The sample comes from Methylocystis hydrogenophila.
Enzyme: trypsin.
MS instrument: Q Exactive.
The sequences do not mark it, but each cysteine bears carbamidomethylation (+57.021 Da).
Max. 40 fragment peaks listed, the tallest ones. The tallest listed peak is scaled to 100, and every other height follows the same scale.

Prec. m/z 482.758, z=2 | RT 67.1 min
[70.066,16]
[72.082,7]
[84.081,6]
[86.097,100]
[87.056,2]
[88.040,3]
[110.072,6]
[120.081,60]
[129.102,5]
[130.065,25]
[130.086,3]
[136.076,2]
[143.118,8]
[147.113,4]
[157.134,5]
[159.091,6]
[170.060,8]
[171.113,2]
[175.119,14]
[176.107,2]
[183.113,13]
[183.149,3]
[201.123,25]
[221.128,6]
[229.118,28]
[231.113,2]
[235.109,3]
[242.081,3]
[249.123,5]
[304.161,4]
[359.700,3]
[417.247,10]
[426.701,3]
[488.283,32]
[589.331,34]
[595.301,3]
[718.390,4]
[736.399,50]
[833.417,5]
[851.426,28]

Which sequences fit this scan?
LDFTALER - 99%

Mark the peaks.
86.10 [immonium L/I] | 120.08 [immonium F] | 736.40 [y6] | 589.33 [y5] | 488.28 [y4] | 229.12 [b2] | 851.43 [y7] | 201.12 [a2] | 175.12 [y1] | 417.25 [y3] | 221.13 [internal FT-CO] | 249.12 [internal FT] | 833.42 [y7-H2O] | 718.39 [y6-H2O] | 304.16 [y2] | 88.04 [immonium D] | 359.70 [y6-H2O++] | 231.11 [internal FT-H2O]